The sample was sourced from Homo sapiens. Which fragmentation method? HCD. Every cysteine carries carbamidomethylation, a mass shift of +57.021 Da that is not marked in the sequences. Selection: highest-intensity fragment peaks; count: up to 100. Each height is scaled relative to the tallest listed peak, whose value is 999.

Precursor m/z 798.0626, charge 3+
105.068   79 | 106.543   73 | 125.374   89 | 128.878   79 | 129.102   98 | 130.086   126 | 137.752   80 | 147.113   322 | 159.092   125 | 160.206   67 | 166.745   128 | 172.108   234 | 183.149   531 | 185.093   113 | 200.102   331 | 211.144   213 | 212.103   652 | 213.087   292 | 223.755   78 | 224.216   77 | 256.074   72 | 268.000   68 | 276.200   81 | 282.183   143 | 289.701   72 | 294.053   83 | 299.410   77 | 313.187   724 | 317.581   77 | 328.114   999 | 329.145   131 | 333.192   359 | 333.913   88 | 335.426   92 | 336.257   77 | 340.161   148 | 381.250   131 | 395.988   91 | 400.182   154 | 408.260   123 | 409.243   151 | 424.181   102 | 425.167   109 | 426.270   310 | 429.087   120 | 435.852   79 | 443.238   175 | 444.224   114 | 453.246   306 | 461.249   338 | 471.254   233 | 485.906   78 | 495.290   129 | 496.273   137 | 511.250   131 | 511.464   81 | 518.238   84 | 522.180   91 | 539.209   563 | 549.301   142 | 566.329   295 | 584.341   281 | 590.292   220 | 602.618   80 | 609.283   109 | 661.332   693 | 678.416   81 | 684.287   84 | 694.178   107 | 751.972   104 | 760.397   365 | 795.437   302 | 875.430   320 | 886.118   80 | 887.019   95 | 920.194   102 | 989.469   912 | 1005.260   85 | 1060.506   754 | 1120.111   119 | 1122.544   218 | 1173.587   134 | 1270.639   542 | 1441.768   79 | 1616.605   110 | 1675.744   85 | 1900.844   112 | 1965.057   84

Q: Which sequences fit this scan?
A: QALLSAPNPDDPLANDVAEQWK
Estimated confidence: 0.99

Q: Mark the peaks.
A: 328.114 (internal-PDD) | 989.469 (y8) | 1060.506 (y9) | 313.187 (b3) | 661.332 (y5) | 212.103 (internal-PN) | 539.209 (internal-PNPDD) | 1270.639 (y11) | 183.149 (internal-PL-CO) | 760.397 (y6) | 333.192 (y2) | 461.249 (y3) | 200.102 (b2) | 147.113 (y1) | 875.430 (y7) | 426.270 (b4) | 795.437 (b8) | 566.329 (b6-H2O) | 213.087 (internal-PD) | 584.341 (b6) | 172.108 (a2) | 590.292 (y4) | 1122.544 (b11) | 211.144 (internal-PL) | 443.238 (y3-H2O) | 400.182 (internal-ANDV) | 409.243 (b4-NH3) | 282.183 (internal-PLA) | 496.273 (b5-NH3) | 1173.587 (y10) | 329.145 (internal-NDV) | 511.250 (internal-PLAND) | 495.290 (b5-H2O) | 130.086 (y1-NH3) | 159.092 (immonium W) | 408.260 (b4-H2O) | 444.224 (y3-NH3) | 185.093 (internal-PD-CO) | 425.167 (internal-PDDP) | 424.181 (internal-PNPD) | 129.102 (y1-H2O)

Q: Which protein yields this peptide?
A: Ubiquitin-conjugating enzyme E2 N (UBE2N, P61088), residues 109 to 130.

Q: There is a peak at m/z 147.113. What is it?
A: m/z 147.113 represents y1, namely the last residue (K), charge 1+.